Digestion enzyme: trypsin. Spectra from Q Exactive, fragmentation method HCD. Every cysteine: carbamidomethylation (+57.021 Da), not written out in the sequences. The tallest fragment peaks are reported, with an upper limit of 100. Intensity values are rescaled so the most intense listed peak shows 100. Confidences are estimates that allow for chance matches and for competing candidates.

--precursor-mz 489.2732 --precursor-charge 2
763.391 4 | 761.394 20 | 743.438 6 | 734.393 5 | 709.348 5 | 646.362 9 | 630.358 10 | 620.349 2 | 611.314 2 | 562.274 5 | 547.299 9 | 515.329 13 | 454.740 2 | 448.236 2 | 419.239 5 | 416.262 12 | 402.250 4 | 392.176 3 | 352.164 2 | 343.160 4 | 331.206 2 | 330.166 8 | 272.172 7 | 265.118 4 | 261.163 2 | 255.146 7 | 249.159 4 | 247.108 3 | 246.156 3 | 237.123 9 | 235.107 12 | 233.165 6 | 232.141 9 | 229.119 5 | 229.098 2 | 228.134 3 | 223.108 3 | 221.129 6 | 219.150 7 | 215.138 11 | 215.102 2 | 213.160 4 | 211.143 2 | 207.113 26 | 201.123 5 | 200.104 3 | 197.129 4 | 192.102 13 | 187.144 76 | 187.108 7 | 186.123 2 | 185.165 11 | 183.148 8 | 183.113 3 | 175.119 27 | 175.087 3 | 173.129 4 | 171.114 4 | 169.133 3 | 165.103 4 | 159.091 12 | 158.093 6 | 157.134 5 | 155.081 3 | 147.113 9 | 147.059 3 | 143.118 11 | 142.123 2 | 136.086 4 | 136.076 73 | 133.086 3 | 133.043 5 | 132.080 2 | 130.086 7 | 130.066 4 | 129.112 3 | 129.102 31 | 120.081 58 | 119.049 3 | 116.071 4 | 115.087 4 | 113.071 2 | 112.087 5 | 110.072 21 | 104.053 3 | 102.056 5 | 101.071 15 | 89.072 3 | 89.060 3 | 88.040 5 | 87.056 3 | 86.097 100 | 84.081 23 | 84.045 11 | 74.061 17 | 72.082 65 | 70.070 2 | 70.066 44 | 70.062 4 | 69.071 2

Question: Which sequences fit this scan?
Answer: AYLDVGLAR
Chance of being right: 99%

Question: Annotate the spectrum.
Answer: 175.119 (y1), 246.156 (y2), 416.262 (y4), 515.329 (y5), 630.358 (y6), 743.438 (y7), 235.107 (b2), 158.093 (y1-NH3), 207.113 (a2), 72.082 (imm(V)), 86.097 (imm(L/I)), 88.040 (imm(D)), 112.087 (imm(R-NH3)), 129.112 (imm(R)), 136.076 (imm(Y))

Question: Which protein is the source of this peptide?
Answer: Large ribosomal subunit protein uL18 (RRG08_038544, A0AAE1AS71), residues 144 to 152.

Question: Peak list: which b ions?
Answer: b2.

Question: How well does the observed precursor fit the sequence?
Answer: From the calculated m/z, 489.2744, an error of -2.4 ppm follows.